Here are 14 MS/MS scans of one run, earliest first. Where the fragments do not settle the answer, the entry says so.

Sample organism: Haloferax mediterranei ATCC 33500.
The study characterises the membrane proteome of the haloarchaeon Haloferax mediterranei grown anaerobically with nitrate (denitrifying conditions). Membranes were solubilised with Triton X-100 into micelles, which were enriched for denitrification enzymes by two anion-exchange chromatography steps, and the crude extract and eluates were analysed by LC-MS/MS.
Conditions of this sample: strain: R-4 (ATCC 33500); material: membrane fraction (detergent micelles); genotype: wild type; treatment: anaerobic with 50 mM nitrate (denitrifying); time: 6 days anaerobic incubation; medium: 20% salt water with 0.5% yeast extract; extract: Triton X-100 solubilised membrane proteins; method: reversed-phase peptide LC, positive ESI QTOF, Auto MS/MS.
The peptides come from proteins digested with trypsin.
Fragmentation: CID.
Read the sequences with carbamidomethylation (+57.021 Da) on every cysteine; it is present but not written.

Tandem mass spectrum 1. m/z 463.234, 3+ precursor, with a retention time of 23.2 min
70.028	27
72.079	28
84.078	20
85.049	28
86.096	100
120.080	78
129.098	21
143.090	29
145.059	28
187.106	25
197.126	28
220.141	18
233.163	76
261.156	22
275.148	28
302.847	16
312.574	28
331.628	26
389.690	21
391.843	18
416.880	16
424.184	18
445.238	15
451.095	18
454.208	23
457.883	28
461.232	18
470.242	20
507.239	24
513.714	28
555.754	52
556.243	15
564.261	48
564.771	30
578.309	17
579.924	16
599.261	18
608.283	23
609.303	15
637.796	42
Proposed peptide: IFNADGEK(+43.01)HASR - long shot
Peak identities:
y4 470.242
y9^2 507.239
y10^2 564.261
y11^2 637.796
b2 261.156
y10-NH3^2 555.754
a2 233.163
imm(L/I) 86.096
imm(F) 120.080

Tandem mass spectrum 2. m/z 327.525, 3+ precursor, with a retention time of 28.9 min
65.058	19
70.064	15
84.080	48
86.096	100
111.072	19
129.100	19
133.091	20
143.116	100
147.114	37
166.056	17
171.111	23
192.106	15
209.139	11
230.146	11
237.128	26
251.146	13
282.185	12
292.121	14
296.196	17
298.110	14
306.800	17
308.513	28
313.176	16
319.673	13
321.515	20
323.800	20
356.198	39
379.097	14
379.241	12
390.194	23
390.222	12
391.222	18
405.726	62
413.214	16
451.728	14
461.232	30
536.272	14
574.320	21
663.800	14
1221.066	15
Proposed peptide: GLVHIAN(+0.98)GAK - very likely
Peak identities:
y1 147.114
y4 390.194
y5 461.232
y6 574.320
y7^2 356.198
y8^2 405.726
y9^3 308.513
b2 171.111
y1-H2O 129.100
a2 143.116
parent-H2O^3 321.515
imm(K-NH3) 84.080
imm(L/I) 86.096

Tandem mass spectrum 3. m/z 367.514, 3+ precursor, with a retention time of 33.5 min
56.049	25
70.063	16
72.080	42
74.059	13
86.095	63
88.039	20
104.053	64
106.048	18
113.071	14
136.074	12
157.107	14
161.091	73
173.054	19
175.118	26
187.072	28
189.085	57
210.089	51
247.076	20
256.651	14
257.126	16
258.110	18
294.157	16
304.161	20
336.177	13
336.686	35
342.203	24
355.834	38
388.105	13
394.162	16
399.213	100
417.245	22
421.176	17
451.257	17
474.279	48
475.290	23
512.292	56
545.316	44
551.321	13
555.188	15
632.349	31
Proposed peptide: no reliable match

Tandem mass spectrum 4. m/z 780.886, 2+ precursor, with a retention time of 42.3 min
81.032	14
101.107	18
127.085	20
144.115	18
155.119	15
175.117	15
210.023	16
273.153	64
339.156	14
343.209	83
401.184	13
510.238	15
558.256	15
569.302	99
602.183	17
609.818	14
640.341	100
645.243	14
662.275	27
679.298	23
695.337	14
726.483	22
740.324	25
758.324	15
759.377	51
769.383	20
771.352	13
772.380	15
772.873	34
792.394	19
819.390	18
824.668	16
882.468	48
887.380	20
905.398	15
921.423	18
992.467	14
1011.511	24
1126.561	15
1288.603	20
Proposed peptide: K(+43.01)TYNELEAPEPAR - likely / (+43.01)-KTYNELEAPEPAR - long shot
Peak identities, taking the likeliest candidate:
y1 175.117
y3 343.209
y5 569.302
y6 640.341
y7 769.383
y8 882.468
y9 1011.511
y11 1288.603
y12^2 695.337
b2 273.153
b5 679.298
b6 792.394
b7 921.423
b8 992.467
b5-NH3 662.275
a1 144.115
parent-NH3^2 772.380

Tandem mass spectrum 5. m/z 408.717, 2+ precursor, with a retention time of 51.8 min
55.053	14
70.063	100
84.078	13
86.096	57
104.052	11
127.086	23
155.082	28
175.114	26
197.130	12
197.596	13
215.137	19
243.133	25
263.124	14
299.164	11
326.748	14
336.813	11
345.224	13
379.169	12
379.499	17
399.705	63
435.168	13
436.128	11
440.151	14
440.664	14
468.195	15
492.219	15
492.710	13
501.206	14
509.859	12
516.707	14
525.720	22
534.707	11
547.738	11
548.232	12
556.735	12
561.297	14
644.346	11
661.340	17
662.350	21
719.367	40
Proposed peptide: PGTGETVR - likely
Peak identities:
y5 561.297
y6 662.350
y7 719.367
b2 155.082
y6-H2O 644.346
a2 127.086
parent-H2O^2 399.705
imm(P) 70.063

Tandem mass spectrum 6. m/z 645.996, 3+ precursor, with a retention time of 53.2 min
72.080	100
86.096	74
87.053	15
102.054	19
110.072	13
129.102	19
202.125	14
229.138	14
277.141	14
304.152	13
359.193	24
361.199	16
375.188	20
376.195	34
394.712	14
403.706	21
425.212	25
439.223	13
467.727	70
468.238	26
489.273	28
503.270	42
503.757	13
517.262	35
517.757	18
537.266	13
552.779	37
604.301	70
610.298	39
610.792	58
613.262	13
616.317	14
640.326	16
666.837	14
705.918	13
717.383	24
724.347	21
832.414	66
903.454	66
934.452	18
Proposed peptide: unknown

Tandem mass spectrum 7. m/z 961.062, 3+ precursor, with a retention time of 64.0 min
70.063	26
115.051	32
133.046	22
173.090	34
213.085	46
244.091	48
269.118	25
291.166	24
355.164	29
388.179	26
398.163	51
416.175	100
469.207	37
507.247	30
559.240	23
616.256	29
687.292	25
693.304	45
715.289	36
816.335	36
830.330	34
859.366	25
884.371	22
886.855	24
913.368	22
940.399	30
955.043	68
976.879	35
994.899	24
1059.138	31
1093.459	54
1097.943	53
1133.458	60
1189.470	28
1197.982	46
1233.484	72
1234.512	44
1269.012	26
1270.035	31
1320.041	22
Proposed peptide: GGETAAEAELEGEYETEAEEAGEESGSK and a sodium ion in place of a proton (+21.982 Da), position not fixed by the fragments - toss-up
Peak identities:
y3 291.166
y5 507.247
y7 693.304
y11 1093.459
y18^2 976.879
y20^2 1097.943
y21^2 1133.458
y22^2 1197.982
y23^2 1233.484
y24^2 1269.012
b2 115.051
b3 244.091
b5 416.175
b7 616.256
b8 687.292
b9 816.335
y22-NH3^2 1189.470
b5-H2O 398.163
b6-H2O 469.207
a5 388.179
parent-H2O^3 955.043
int TA 173.090

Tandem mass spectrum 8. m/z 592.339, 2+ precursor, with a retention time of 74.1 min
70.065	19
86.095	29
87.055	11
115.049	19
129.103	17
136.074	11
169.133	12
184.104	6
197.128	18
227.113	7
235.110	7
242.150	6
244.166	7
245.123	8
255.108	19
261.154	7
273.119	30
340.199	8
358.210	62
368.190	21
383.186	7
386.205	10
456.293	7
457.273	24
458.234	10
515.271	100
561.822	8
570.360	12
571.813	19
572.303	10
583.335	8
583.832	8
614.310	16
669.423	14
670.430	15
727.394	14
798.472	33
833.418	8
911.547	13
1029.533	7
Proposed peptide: (+43.01)-AGTIEVLVPGGK - very likely
Peak identities:
y3 261.154
y4 358.210
y5 457.273
y6 570.360
y7 669.423
y8 798.472
y9 911.547
b1 115.049
b3 273.119
b4 386.205
b6 614.310
b7 727.394
y1-H2O 129.103
b3-H2O 255.108
b4-H2O 368.190
a1 87.055
a3 245.123
parent-H2O^2 583.335
parent-NH3^2 583.832
int VP-CO 169.133
int VP 197.128
imm(P) 70.065
imm(L/I) 86.095

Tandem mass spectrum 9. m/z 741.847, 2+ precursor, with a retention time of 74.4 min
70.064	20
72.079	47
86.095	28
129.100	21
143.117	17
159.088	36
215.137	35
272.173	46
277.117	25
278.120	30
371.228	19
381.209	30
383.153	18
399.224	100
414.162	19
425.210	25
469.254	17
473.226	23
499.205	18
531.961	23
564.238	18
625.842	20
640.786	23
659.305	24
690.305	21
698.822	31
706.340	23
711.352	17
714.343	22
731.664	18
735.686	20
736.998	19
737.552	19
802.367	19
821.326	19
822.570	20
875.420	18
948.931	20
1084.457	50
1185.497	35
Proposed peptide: SPLTPSNDPSGLEF, carrying a sodium ion in place of a proton (+21.982 Da) at an undetermined site - toss-up
Peak identities:
y10 1084.457
y11 1185.497
b4 399.224
y2-H2O 277.117
b4-H2O 381.209
a4 371.228
imm(P) 70.064
imm(L/I) 86.095

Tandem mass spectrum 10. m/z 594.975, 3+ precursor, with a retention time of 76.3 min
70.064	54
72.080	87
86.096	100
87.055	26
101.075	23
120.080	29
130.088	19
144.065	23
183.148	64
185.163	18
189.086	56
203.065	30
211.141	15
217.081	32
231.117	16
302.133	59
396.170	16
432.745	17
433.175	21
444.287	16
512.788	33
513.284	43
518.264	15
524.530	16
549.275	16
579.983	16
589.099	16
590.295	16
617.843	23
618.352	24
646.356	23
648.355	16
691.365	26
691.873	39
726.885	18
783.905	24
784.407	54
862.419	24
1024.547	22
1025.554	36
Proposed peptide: no confident match

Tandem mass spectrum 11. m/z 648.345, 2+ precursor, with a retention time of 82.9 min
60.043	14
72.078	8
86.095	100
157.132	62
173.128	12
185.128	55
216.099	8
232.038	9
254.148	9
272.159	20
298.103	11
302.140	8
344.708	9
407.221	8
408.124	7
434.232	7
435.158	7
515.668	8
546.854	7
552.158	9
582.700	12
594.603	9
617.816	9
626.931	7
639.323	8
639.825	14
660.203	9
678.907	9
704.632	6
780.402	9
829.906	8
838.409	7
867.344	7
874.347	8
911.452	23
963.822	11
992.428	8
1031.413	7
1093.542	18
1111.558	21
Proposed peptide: no confident match

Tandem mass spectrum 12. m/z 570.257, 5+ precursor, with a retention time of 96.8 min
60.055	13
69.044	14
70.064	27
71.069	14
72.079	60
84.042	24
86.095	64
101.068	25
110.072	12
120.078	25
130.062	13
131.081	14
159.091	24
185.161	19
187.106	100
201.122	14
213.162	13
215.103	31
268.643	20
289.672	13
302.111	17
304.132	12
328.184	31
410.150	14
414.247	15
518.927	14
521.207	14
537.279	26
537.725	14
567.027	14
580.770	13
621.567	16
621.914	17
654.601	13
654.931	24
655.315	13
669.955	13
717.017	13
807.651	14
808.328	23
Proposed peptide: unidentified

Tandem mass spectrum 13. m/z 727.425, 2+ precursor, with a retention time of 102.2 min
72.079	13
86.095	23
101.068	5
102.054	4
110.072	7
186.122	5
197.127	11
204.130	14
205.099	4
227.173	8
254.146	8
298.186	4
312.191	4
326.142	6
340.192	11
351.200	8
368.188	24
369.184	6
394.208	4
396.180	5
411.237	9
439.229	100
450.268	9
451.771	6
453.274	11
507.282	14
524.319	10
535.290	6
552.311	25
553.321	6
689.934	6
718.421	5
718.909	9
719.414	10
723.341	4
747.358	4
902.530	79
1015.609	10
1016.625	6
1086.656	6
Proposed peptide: (+26.02)-LGGNALPELIVFGK - very likely
Peak identities:
y2 204.130
y3 351.200
y4 450.268
y8 902.530
y8^2 451.771
y9 1015.609
y10 1086.656
b2 197.127
b3 254.146
b4 368.188
b5 439.229
b6 552.311
y2-H2O 186.122
b6-NH3 535.290
a6 524.319
parent-H2O^2 718.421
parent-NH3^2 718.909
int LI 227.173
imm(V) 72.079
imm(L/I) 86.095
imm(E) 102.054
parent-NH3^2 M+1 719.414

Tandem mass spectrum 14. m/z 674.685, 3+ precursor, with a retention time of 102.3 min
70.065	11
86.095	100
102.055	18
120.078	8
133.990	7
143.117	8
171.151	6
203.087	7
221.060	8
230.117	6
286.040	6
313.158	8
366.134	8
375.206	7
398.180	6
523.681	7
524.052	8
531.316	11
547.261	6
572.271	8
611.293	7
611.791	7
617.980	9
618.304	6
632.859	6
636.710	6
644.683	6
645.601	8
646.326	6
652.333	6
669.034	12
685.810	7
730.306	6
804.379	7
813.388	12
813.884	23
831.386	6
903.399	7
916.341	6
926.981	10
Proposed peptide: LGILPGNIFEEGNVGLVSR and a calcium ion in place of two protons (+37.947 Da), position not fixed by the fragments - long shot
Peak identities:
y5 531.316
y15^2 813.388
y17^3 617.980
y15-H2O^2 804.379
a2 143.117
int NIF 375.206
imm(P) 70.065
imm(L/I) 86.095
imm(E) 102.055
y15^2 M+1 813.884